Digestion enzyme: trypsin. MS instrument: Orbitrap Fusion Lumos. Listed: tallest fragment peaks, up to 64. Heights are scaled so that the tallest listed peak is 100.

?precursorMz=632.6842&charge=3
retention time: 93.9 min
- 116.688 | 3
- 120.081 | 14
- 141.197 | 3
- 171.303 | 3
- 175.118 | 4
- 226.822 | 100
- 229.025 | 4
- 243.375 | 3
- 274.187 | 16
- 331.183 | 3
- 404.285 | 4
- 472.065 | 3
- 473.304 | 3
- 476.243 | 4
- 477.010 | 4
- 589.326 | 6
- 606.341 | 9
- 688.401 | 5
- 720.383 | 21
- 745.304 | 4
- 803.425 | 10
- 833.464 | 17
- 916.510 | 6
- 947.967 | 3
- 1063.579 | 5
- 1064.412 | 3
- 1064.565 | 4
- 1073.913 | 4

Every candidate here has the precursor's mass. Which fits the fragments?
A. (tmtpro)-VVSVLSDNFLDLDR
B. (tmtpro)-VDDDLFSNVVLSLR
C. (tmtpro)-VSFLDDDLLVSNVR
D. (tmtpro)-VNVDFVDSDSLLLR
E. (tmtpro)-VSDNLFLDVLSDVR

Option E. Matches among the b and y ions: 2 for A, 2 for B, 3 for C, 2 for D and 12 for E.

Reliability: 99%
Fragment annotation: 175.12 y1; 274.19 y2; 476.24 y4; 589.33 y5; 688.40 y6; 803.43 y7; 916.51 y8; 1063.58 y9; 404.29 b1; 606.34 b3; 720.38 b4; 833.46 b5; 473.30 b2-H2O; 120.08 immonium F